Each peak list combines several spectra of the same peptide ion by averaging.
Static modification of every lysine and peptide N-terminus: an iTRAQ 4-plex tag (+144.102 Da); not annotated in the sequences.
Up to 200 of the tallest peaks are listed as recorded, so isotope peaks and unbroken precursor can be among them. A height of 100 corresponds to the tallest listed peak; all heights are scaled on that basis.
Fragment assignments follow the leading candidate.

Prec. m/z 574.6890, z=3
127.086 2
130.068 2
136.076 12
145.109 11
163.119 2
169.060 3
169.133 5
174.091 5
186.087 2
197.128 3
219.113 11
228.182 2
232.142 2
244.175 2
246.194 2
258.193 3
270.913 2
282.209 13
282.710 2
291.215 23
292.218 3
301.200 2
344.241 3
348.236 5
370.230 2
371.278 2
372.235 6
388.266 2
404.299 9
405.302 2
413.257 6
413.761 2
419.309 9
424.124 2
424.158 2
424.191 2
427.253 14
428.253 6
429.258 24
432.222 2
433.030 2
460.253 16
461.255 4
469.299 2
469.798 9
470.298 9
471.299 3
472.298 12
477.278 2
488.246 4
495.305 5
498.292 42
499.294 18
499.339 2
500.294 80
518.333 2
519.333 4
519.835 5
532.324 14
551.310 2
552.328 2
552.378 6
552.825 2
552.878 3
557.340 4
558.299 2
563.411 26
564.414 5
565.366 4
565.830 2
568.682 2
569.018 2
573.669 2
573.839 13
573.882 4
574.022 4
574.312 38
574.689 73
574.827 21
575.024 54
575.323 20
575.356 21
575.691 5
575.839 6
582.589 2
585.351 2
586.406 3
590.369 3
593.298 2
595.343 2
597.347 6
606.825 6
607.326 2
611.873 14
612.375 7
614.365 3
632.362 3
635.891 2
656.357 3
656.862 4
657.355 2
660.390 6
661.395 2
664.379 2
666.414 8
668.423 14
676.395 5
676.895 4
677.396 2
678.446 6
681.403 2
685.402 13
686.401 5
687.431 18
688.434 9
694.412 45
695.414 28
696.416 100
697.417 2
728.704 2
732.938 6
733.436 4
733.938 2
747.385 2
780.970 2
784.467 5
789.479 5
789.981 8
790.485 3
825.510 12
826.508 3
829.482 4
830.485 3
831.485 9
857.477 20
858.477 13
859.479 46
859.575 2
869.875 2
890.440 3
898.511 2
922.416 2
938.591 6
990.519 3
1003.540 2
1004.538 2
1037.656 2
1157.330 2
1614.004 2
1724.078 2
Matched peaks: y1+ (291.215), y2+ (563.411), y2++ (282.209), y3+ (678.446), y4+ (825.510), y4++ (413.257), y5+ (938.591), y5++ (469.798), y6+ (1037.656), y6++ (519.333), y8++ (611.873), y9++ (676.395), y10++ (732.938), b1+ (258.193), b2+ (371.278), b4+ (557.340), b5+ (685.402), b6+ (784.467), parent-H2O+++ (568.682), parent+++ (574.689), intact tag (145.109), y2++ isotope (282.710), y1+ isotope (292.218), y4++ isotope (413.761), y5++ isotope (470.298), y6++ isotope (519.835), y2+ isotope (564.414), parent-H2O+++ isotope (569.018), parent+++ isotope (575.024), parent+++ 2nd isotope (575.356), parent+++ 3rd isotope (575.691), y8++ isotope (612.375), y9++ isotope (676.895), y9++ 2nd isotope (677.396), b5+ isotope (686.401), y10++ isotope (733.436), y10++ 2nd isotope (733.938), y4+ isotope (826.508)
Suggested sequence: IIEGQVLFDKK, 0.99
Modified residues: only the fixed ones | Chemical formula: C72[13C]9H136N17[15N]3O20 | Share of listed intensity explained: 30% | Order not shown by the fragments: none

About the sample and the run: The specimen is from Plasmodium falciparum. Ion dissociation was performed by HCD.